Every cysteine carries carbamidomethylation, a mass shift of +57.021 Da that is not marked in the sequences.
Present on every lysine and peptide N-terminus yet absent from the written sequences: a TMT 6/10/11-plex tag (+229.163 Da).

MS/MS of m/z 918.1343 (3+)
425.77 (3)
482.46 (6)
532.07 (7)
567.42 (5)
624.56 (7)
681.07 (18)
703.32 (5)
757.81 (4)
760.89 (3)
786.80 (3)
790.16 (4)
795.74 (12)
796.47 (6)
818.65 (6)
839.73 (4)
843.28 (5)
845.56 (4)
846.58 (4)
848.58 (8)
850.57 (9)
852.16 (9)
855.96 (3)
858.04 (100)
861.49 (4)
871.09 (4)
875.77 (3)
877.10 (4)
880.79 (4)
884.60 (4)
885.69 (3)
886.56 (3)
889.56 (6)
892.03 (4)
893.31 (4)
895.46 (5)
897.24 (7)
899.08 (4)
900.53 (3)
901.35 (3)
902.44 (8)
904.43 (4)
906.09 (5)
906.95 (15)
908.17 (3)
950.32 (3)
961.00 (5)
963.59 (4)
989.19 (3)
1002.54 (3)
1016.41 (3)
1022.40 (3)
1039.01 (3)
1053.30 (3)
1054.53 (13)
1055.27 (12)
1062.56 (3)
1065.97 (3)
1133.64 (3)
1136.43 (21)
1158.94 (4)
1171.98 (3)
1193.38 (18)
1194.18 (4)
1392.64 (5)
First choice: IHMPAALVANLCDDKYNWY
Probability correct: 99%
Competing matches: nothing close
Mods: only the fixed ones
Molecular formula: C120[13C]8H192N28[15N]2O33S2
Monoisotopic mass: 2751.3919 Da
Mass error: -3.9 ppm
Backbone bonds with an ion: 11 of 18
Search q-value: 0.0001
Precursor neutral mass: 2751.381 Da
Peaks accounted for: 1002.54 (y5), 1392.64 (y8), 895.46 (y12++), 850.57 (b6), 963.59 (b7), 1133.64 (b9), 567.42 (b9++), 624.56 (b10++), 681.07 (b11++), 818.65 (b13++), 1054.53 (b15++), 1136.43 (b16++), 1193.38 (b17++), 858.04 (b18+++), 852.16 (b18-H2O+++ or b18-NH3+++)

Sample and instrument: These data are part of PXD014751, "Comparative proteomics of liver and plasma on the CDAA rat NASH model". This one is from Rattus norvegicus. Cleaved with trypsin. Acquired on Orbitrap Fusion Lumos with CID. Fragments were measured at unit resolution, so match them within 0.5 m/z.